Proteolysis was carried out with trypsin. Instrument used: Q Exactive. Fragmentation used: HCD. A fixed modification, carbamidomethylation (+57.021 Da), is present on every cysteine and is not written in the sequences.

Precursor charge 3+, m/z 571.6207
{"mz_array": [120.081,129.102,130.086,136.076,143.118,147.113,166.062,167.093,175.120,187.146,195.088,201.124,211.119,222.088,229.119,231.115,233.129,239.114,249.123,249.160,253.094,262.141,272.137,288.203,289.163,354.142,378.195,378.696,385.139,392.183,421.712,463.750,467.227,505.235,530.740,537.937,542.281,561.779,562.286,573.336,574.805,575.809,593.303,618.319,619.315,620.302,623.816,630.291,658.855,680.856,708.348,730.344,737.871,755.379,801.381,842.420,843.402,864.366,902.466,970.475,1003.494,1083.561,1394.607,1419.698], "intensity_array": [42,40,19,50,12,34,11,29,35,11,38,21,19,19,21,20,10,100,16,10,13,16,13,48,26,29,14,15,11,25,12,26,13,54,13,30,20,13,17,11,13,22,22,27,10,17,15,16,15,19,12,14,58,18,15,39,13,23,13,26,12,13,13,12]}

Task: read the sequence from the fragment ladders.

A neutral mass of 1711.840 Da follows from the precursor at m/z 571.6207 with charge 3+.

The y ions, taken from the C-terminus, build up from water plus a proton (19.018):
y1 175.120: +156.102 = R
y2 289.163: +114.043 = N
y4 505.235: +216.072 = maybe D + T, or E + S; order not shown
y5 618.319: +113.084 = L/I
y6 755.379: +137.060 = H
y7 842.420: +87.041 = S
y8 970.475: +128.055 = Q
y9 1083.561: +113.086 = L/I
MH+ exceeds the last y ion by 629.29, corresponding to a stretch that the mass alone does not identify

b fragments, read from the N-terminus, starting with one proton (1.007):
b2 239.114: +238.107 = maybe H + T; order not shown
b3 354.142: +115.028 = D
b4 467.227: +113.085 = L/I
b5 630.291: +163.064 = Y

Combined: {238.107}DLYLQSHL{216.072}NR. These steps give only the mass of each gap. L stands for leucine or isoleucine, which have the same mass.

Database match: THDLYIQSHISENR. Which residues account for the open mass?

TH accounts for the 238.107 gap (calc. 238.107).
SE accounts for the 216.072 gap (calc. 216.075).
Peptide mass: 1711.828 Da (calculated).

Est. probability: 99%
Labelled peaks:
136.076: Imm-Y
175.120: y(1)
201.124: internal-IS
211.119: a(2)
229.119: internal-DL
239.114: b(2)
253.094: internal-HD
272.137: y(2)-NH3
289.163: y(2)
354.142: b(3)
378.195: y(6)^2
392.183: internal-DLY
421.712: y(7)^2
467.227: b(4)
505.235: y(4)
537.937: y(13)^3
542.281: y(9)^2
618.319: y(5)
623.816: y(10)^2
630.291: b(5)
737.871: y(12)^2
755.379: y(6)
842.420: y(7)
970.475: y(8)
1083.561: y(9)